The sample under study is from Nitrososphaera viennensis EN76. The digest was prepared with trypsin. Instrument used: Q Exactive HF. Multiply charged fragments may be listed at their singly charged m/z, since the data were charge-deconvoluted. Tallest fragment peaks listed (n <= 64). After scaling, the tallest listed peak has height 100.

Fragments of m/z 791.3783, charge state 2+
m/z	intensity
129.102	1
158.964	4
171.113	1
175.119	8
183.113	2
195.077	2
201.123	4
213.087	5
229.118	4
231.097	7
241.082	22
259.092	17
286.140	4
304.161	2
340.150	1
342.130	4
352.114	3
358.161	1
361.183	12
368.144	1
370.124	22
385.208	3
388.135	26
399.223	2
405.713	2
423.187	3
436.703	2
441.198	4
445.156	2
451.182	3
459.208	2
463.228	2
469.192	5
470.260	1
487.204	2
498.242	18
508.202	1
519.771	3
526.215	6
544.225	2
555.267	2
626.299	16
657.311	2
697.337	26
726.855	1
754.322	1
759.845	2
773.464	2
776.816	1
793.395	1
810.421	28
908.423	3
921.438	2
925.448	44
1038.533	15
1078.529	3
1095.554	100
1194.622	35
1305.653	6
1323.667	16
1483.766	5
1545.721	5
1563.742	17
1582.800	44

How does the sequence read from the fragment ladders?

The precursor has m/z 791.3783 and charge 2+, which gives a neutral mass of 1580.742 Da.

y ladder, starting at 19.018 for water plus a proton, read from the C-terminus:
y1 175.119: +156.101 = R
y2 304.161: +129.042 = E
y3 361.183: +57.022 = G
y4 498.242: +137.059 = H
y5 626.299: +128.057 = Q
y6 697.337: +71.038 = A
y7 810.421: +113.084 = L/I
y8 925.448: +115.027 = D
y9 1038.533: +113.085 = L/I
y10 1095.554: +57.021 = G
y11 1194.622: +99.068 = V
y12 1323.667: +129.045 = E
From the last y ion up to MH+: 258.08 = a mass that would fit E + E

The b ions, taken from the N-terminus, build up from a proton (1.007):
b2 259.092: +258.085 = a mass that would fit E + E
b3 388.135: +129.043 = E
b4 487.204: +99.069 = V
b5 544.225: +57.021 = G
b6 657.311: +113.086 = L/I

Sequence with mass gaps: [258.085 Da]EVGLDLAQHGER. Leu and Ile weigh the same, so both are written L.

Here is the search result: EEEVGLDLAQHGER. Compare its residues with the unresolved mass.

- EE: calculated 258.085, observed 258.085
Total: 1580.743 Da calculated, 1580.742 Da from the precursor.

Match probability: 99%
What each peak is:
| m/z | ion |
|---|---|
| 1095.554 | y10 |
| 925.448 | y8 |
| 1194.622 | y11 |
| 810.421 | y7 |
| 697.337 | y6 |
| 388.135 | b3 |
| 241.082 | b2-18 |
| 370.124 | b3-18 |
| 498.242 | y4 |
| 259.092 | b2 |
| 1323.667 | y12 |
| 626.299 | y5 |
| 1038.533 | y9 |
| 361.183 | y3 |
| 175.119 | y1 |
| 231.097 | a2 |
| 1305.653 | y12-18 |
| 526.215 | b5-18 |
| 469.192 | b4-18 |
| 286.140 | EVG internal |
| 229.118 | EV internal |
| 201.123 | EV-28 internal |
| 1078.529 | y10-17 |
| 908.423 | y8-17 |
| 385.208 | VGLD internal |
| 519.771 | y9^2 |
| 459.208 | a4 |
| 544.225 | b5 |
| 304.161 | y2 |
| 405.713 | y7^2 |
| 399.223 | EVGL internal |
| 657.311 | b6 |
| 463.228 | y8^2 |
| 487.204 | b4 |
| 171.113 | GL internal |
| 340.150 | EEV-18 internal |
| 726.855 | y13^2 |
| 754.322 | b7-18 |
| 358.161 | EEV internal |
| 793.395 | y7-17 |